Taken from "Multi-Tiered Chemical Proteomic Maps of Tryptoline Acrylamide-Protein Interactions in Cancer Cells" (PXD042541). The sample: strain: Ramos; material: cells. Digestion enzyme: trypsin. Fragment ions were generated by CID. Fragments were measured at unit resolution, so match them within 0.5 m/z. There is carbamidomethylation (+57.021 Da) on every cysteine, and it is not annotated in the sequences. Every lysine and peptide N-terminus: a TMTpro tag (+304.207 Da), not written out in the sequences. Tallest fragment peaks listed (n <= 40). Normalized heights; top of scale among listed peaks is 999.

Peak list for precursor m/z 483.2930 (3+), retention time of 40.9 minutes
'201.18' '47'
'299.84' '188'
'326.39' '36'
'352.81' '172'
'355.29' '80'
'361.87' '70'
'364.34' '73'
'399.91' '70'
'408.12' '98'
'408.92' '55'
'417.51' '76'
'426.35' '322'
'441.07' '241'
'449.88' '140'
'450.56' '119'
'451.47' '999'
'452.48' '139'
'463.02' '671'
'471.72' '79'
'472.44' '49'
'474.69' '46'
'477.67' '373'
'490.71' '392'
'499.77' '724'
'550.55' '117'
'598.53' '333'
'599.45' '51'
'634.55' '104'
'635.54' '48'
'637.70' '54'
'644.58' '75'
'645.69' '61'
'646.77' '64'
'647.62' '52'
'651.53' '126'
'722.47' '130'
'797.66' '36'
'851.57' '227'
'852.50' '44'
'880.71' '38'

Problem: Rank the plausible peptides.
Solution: SIEYTVK [0.95]

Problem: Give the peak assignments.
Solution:
326.39,y3++
364.34,a1
408.12,y4++
441.07,b5-H2O++
449.88,b5++
451.47,y1
452.48,y1 iso1
472.44,y5++
477.67,parent-H2O+++
490.71,b6-H2O++
499.77,b6++
550.55,y2
634.55,b3 or y3-NH3
651.53,y3
797.66,b4

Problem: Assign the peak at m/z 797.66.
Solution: m/z 797.66 is b4: the first 4 residues (SIEY), charge 1+.

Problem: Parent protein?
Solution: Shugoshin 2 (SGO2, Q562F6), residues 734 to 740.